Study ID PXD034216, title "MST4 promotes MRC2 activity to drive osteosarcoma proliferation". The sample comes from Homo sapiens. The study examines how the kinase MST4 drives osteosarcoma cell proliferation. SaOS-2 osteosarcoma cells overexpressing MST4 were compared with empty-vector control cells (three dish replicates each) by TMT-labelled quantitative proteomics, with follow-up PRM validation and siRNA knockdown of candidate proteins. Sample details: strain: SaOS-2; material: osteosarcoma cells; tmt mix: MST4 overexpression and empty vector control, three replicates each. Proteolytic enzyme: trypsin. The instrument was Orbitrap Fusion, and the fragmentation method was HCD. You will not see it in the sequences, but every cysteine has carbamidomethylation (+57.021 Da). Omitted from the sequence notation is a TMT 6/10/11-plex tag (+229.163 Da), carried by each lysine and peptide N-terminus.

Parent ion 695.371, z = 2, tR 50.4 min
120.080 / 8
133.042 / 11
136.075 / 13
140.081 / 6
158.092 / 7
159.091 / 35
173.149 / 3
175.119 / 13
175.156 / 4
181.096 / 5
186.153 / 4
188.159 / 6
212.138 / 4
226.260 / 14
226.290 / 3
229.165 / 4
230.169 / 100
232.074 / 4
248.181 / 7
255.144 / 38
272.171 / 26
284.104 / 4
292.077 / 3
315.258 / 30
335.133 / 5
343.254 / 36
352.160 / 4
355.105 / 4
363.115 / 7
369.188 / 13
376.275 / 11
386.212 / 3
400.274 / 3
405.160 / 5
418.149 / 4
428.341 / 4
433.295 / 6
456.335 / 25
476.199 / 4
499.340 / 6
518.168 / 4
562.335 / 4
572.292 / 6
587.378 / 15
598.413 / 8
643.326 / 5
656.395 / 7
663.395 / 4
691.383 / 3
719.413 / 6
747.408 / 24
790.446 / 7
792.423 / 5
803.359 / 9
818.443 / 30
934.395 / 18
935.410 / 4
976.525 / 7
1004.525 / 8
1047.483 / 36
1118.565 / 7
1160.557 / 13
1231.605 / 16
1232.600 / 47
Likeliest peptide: IIMCAWNPR (prob. 99%)
Chemical formula: C59[13C]4H101N16[15N]O14S2
Intensity explained: 69%
Bonds covered: 8 of 8
Order not fixed by the main ion series: none
Fragment matches:
120.080 / 8 "?"
133.042 / 11 "imm. C(cam)"
136.075 / 13 "?"
140.081 / 6 "?"
158.092 / 7 "y1-NH3"
159.091 / 35 "imm. W"
173.149 / 3 "?"
175.119 / 13 "y1"
175.156 / 4 "?"
181.096 / 5 "?"
186.153 / 4 "?"
188.159 / 6 "?"
212.138 / 4 "?"
226.260 / 14 "?"
226.290 / 3 "?"
229.165 / 4 "?"
230.169 / 100 "tag ion"
232.074 / 4 "internal CA"
248.181 / 7 "?"
255.144 / 38 "y2-NH3"
272.171 / 26 "y2"
284.104 / 4 "?"
292.077 / 3 "internal MC"
315.258 / 30 "a1"
335.133 / 5 "?"
343.254 / 36 "b1"
352.160 / 4 "?"
355.105 / 4 "?"
363.115 / 7 "internal MCA"
369.188 / 13 "y3-NH3"
376.275 / 11 "?"
386.212 / 3 "y3"
400.274 / 3 "?"
405.160 / 5 "internal IMC"
418.149 / 4 "?"
428.341 / 4 "a2"
433.295 / 6 "?"
456.335 / 25 "b2"
476.199 / 4 "internal IMCA"
499.340 / 6 "?"
518.168 / 4 "?"
562.335 / 4 "?"
572.292 / 6 "y4"
587.378 / 15 "b3"
598.413 / 8 "?"
643.326 / 5 "y5"
656.395 / 7 "?"
663.395 / 4 "?"
691.383 / 3 "?"
719.413 / 6 "a4"
747.408 / 24 "b4"
790.446 / 7 "a5"
792.423 / 5 "?"
803.359 / 9 "y6"
818.443 / 30 "b5"
934.395 / 18 "y7"
935.410 / 4 "?"
976.525 / 7 "a6"
1004.525 / 8 "b6"
1047.483 / 36 "y8"
1118.565 / 7 "b7"
1160.557 / 13 "?"
1231.605 / 16 "?"
1232.600 / 47 "?"